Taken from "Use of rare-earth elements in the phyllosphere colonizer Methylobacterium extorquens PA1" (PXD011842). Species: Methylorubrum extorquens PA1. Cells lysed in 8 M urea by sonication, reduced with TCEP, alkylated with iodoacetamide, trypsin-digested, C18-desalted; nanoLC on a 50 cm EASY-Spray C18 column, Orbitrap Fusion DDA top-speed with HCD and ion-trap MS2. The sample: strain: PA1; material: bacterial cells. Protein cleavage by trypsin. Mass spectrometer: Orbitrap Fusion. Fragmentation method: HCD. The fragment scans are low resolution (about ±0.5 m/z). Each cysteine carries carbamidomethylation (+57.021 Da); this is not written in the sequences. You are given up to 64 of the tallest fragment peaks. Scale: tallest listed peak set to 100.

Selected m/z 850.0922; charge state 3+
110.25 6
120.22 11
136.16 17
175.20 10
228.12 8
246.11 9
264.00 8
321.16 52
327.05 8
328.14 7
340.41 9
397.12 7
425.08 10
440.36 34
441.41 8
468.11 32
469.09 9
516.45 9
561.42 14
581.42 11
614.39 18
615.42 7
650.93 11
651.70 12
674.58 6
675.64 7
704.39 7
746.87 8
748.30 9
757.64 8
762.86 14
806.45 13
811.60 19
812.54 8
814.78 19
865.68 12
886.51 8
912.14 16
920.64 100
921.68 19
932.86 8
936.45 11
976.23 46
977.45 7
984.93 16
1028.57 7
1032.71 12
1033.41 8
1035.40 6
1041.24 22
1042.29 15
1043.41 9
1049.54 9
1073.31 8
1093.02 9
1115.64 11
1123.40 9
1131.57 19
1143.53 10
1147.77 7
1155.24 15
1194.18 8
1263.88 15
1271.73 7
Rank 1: (carb)-GYGFIQPDNGGKDVFVHISAVER (fairly high)
PTMs: carbamylation on the N-terminus; Molecular formula: C114H170N32O35; Calculated monoisotopic mass: 2547.2506 Da; Precursor error: +1.6 ppm; Measured neutral mass: 2547.255 Da
Peak annotations:
110.25: immonium H
120.22: immonium F
136.16: immonium Y
175.20: y1
246.11: b2-18
264.00: b2
321.16: b3
440.36: a4
468.11: b4
469.09: b4 13C
561.42: y5
581.42: b5
614.39: y17(3+)
674.58: y6
757.64: y14(2+)
762.86: y21(3+)
806.45: b7
811.60: y7
812.54: y7 13C
814.78: y15(2+)
920.64: y17(2+)
984.93: y18(2+)
1035.40: b9
1041.24: y19(2+)
1123.40: b21(2+)
1131.57: b11-18
1143.53: y21(2+)
1271.73: y11